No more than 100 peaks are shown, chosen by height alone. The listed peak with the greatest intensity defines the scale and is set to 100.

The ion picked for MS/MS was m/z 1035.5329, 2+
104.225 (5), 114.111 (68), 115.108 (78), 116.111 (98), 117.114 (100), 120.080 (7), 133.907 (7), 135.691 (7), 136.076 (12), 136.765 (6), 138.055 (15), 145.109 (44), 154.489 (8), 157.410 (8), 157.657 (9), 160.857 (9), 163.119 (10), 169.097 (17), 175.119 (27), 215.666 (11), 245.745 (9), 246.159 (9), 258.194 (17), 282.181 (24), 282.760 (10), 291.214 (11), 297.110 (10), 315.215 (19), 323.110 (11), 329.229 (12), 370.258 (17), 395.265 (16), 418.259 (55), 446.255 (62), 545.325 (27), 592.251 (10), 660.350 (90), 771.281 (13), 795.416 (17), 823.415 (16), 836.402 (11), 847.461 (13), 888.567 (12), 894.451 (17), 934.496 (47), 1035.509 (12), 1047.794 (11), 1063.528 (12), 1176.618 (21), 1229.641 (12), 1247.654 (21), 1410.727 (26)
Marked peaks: 175.119 y1 +R, 847.461 y9, 934.496 y10 +S, 1063.528 y11 +E, 1176.618 y12 +L, 1247.654 y13 +A, 1410.727 y14 +Y, 258.194 b1 +(itraq4)-I, 315.215 b2 +G, 446.255 b3 +M, 545.325 b4 +V, 660.350 b5 +D, 823.415 b6 +Y, 894.451 b7 +A, 1229.641 y13-H2O, 418.259 a3, 795.416 a6, 136.076 imm Y, 145.109 intact tag, 114.111 reporter ion, 115.108 reporter ion, 116.111 reporter ion, 117.114 reporter ion
Best match: (itraq4)-IGMVDYALESGGASVISTR
Confidence in the match: 0.99
PTMs: an iTRAQ 4-plex tag on the N-terminus; Theoretical neutral mass: 2069.0585 Da; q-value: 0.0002; Observed mass: 2069.051 Da; Order taken from the database: G11-T18

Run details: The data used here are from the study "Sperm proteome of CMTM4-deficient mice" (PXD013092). This sample is of Mus musculus origin. Cmtm4 knockout mice made by CRISPR-Cas9 show male infertility. Sperm proteins from pooled knockout and wild-type mice were compared by iTRAQ-labelled quantitative proteomics. Conditions of this sample: material: sperm; itraq mix: Cmtm4 knockout and wild type. The protease used was trypsin. Analysis was carried out on Q Exactive.